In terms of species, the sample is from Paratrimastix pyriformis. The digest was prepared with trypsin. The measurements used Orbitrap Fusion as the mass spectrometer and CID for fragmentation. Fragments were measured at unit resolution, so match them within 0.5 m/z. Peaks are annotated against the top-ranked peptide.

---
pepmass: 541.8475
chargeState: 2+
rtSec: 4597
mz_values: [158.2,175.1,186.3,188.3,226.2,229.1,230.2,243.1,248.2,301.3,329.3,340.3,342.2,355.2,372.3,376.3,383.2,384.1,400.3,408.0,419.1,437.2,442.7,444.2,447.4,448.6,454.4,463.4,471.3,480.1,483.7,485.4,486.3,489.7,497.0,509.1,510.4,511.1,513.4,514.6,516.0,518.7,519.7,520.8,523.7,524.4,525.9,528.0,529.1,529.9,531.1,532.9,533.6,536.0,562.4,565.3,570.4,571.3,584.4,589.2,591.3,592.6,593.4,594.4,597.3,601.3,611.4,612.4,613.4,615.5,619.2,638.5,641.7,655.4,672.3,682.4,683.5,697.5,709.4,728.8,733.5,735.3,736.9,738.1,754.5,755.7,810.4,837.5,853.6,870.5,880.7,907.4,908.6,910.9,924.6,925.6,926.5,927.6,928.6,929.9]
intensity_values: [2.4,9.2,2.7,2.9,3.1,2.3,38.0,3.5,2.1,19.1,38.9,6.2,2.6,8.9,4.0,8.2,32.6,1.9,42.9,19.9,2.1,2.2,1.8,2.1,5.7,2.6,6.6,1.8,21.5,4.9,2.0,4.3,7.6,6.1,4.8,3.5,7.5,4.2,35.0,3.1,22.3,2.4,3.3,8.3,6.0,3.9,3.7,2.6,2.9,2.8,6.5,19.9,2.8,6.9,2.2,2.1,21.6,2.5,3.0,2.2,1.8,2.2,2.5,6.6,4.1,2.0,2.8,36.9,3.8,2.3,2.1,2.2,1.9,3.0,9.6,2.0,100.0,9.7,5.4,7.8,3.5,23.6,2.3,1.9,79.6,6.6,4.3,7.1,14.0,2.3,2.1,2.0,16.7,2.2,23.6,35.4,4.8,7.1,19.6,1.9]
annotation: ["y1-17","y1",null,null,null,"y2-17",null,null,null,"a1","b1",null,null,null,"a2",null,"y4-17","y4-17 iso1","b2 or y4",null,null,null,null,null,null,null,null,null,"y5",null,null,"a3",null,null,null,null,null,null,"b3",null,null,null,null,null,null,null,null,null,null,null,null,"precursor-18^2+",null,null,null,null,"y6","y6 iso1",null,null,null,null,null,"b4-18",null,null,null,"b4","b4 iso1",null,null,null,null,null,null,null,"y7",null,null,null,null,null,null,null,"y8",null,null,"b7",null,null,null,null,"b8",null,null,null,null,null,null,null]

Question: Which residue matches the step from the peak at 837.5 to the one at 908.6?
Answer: The residue matching the gap of 71.1 is alanine (A), residue mass 71.0.

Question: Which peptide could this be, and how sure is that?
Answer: (tmt)-VALVAPGAR
Estimated probability: 99%

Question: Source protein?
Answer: Uncharacterized protein (PAPYR_3699, A0ABQ8URE9), residues 71 to 79.

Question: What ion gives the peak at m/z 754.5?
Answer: The annotation at m/z 754.5 is y8, which stands for the last 8 residues (ALVAPGAR), charge 1+.

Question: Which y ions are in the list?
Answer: y1, y5, y6, y7 and y8.

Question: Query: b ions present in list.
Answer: b1, b3, b4, b7 and b8.